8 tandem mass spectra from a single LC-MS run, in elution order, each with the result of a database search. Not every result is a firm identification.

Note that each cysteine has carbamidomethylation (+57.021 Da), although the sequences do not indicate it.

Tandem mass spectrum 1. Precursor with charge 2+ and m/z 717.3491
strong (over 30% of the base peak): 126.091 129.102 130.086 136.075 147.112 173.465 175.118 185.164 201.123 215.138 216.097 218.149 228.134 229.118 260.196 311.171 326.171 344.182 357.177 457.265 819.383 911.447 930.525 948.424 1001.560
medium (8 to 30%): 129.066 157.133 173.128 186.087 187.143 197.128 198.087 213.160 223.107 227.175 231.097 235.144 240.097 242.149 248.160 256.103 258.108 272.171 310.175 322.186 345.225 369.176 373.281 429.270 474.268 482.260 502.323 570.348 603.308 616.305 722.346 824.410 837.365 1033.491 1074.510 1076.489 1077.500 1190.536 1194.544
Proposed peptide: GAINQETDEEGLR with an M+2 precursor
Probability correct: 0.85
Alternative assignments: other, 0.15
Modified residues: none | Molecular formula: C57H94N18O25 | Intensity explained: 15% | Stretches of unproven order: G1-A2, T7-D8, G11-L12
Assigned peaks: 175.118 is y1; 345.225 is y3; 474.268 is y4; 603.308 is y5; 819.383 is y7; 948.424 is y8; 1076.489 is y9; 1190.536 is y10; 129.066 is b2; 242.149 is b3; 1077.500 is y9 M+1

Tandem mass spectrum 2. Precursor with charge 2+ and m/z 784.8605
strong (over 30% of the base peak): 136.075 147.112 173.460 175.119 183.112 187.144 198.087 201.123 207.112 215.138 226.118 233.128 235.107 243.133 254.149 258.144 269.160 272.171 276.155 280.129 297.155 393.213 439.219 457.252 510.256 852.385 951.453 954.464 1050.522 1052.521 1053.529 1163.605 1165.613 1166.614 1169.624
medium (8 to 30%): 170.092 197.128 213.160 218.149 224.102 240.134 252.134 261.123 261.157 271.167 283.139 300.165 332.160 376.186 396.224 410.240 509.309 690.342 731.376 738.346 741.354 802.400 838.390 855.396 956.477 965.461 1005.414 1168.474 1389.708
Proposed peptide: ELMNNQQEAAYEK with an M+1 precursor
Probability correct: 0.98
Alternative assignments: none close
Modified residues: none | Molecular formula: C65H102N18O25S | Intensity explained: 20% | Stretches of unproven order: E1-L2, M3-Q6, Q7-A9
Assigned peaks: 147.112 is y1; 276.155 is y2; 439.219 is y3; 510.256 is y4; 838.390 is y7; 243.133 is b2; 258.144 is y2-H2O; 215.138 is a2; 136.075 is Imm-Y

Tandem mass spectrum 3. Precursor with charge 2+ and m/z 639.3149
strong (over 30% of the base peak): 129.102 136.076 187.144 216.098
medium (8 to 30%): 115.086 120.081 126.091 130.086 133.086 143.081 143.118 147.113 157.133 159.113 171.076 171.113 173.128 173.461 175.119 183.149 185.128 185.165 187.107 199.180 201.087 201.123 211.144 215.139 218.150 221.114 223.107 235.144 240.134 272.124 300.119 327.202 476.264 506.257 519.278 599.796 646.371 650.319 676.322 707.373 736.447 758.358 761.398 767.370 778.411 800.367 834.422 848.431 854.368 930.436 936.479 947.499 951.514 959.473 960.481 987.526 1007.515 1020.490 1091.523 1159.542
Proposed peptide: VSAGEDSITVDGK
Probability correct: 0.99
Alternative assignments: none close
Modified residues: none | Molecular formula: C52H88N14O23 | Intensity explained: 20% | Stretches of unproven order: V1-S2, G4-E5, D6-I8, T9-V10, D11-G12
Assigned peaks: 147.113 is y1; 519.278 is y5; 834.422 is y8; 1020.490 is y10; 1091.523 is y11; 187.107 is b2; 959.473 is b10; 129.102 is y1-H2O; 130.086 is y1-NH3; 240.134 is b3-H2O; 159.113 is a2; 960.481 is b10 M+1

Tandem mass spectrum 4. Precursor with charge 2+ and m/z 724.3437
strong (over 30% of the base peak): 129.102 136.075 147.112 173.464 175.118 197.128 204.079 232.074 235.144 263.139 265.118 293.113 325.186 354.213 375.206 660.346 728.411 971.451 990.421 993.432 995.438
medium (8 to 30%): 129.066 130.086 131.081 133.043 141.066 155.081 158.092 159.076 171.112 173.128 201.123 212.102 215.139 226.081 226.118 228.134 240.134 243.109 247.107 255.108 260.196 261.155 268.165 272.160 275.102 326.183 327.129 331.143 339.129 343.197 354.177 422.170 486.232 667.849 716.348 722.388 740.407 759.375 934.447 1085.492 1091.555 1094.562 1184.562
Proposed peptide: EYFAETNETVNK with an M+3 precursor
Probability correct: 0.60
Alternative assignments: other, 0.40
Assigned peaks: 147.112 is y1; 261.155 is y2; 934.447 is y8; 293.113 is b2; 129.102 is y1-H2O; 130.086 is y1-NH3; 343.197 is y3-NH3; 275.102 is b2-H2O; 422.170 is b3-H2O; 265.118 is a2; 136.075 is Imm-Y

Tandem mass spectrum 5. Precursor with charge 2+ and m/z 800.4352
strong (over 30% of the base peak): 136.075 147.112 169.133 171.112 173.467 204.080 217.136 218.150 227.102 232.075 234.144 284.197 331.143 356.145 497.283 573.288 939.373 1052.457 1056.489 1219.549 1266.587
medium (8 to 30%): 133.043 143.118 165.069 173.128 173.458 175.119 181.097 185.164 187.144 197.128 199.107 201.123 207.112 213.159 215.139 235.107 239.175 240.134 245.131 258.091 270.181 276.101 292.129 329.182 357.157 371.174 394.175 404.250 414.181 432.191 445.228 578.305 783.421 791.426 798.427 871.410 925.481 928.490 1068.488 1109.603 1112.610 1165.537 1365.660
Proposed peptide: GMSLVALHNGGGVGISK with an M+3 precursor
Probability correct: 0.70
Alternative assignments: other, 0.30
Assigned peaks: 147.112 is y1; 234.144 is y2; 404.250 is y4; 925.481 is y10; 1109.603 is y12; 276.101 is b3; 329.182 is y8-NH3++; 258.091 is b3-H2O; 371.174 is b4-H2O; 791.426 is b8-H2O

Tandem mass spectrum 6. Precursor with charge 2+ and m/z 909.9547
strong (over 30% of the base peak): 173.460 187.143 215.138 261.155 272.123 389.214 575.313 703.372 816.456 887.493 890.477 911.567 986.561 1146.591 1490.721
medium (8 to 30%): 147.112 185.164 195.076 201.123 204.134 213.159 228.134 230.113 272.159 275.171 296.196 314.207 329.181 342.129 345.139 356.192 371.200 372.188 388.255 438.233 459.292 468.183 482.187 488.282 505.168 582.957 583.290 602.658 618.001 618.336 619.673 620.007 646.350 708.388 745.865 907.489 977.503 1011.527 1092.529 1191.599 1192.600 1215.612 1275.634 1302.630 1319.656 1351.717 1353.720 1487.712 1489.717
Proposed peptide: TLNPDECVAIGASVQGGK with an M+3 precursor
Probability correct: 0.99
Alternative assignments: none close
Modified residues: only the fixed ones | Molecular formula: C75H126N22O28S | Intensity explained: 48% | Stretches of unproven order: T1-L2, P4-D5
Assigned peaks: 147.112 is y1; 204.134 is y2; 261.155 is y3; 389.214 is y4; 488.282 is y5; 575.313 is y6; 646.350 is y7; 703.372 is y8; 816.456 is y9; 887.493 is y10; 986.561 is y11; 1146.591 is y12; 1275.634 is y13; 1487.712 is y15; 215.138 is b2; 329.181 is b3; 371.200 is y4-H2O; 372.188 is y4-NH3; 187.143 is a2; 228.134 is internal LN; 342.129 is internal PDE

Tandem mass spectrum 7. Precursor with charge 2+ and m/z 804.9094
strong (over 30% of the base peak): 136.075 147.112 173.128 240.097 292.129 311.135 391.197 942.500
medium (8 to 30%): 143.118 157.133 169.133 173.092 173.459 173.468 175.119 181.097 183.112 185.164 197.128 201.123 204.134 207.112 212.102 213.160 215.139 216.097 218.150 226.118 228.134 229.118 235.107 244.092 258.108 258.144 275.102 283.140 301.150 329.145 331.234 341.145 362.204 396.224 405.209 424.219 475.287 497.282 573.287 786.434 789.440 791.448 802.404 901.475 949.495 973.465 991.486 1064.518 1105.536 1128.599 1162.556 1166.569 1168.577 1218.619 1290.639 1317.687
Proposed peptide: YQLINSDTEDVLAK
Probability correct: 0.30
Alternative assignments: EQATTDLKTAVDDAK with an M+3 precursor, 0.20; other, 0.50
The evidence is split between these peptides.
Assigned peaks (best match): 147.112 is y1; 218.150 is y2; 331.234 is y3; 1317.687 is y12; 292.129 is b2; 405.209 is b3; 201.123 is y2-NH3; 275.102 is b2-NH3; 136.075 is Imm-Y

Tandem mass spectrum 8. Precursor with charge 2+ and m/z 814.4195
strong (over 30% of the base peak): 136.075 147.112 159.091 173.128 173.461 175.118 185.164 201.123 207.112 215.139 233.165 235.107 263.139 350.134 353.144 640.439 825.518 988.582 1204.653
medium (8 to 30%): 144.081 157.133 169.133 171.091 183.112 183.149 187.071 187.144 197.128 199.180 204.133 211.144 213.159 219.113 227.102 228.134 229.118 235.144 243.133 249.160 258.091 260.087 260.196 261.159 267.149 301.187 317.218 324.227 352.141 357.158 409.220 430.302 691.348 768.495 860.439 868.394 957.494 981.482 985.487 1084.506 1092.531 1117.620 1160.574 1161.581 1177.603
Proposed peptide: GFDTSEYGGAPLLGLK with an M+3 precursor
Probability correct: 0.99
Alternative assignments: none close
Modified residues: none | Molecular formula: C74H113N17O24 | Intensity explained: 31% | Stretches of unproven order: G1-T4, G9-A10, P11-L12
Assigned peaks: 147.112 is y1; 260.196 is y2; 317.218 is y3; 430.302 is y4; 640.439 is y6; 768.495 is y8; 825.518 is y9; 988.582 is y10; 1117.620 is y11; 1204.653 is y12; 324.227 is internal PLL; 350.134 is internal EYG; 136.075 is Imm-Y

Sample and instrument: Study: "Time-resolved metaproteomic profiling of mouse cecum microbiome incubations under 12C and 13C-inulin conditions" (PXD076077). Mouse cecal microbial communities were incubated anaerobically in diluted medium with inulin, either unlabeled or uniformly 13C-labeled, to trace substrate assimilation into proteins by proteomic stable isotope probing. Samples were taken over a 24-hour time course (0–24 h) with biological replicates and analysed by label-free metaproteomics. The peptides come from proteins digested with trypsin. Instrument used: Orbitrap Fusion. Fragmentation used: HCD.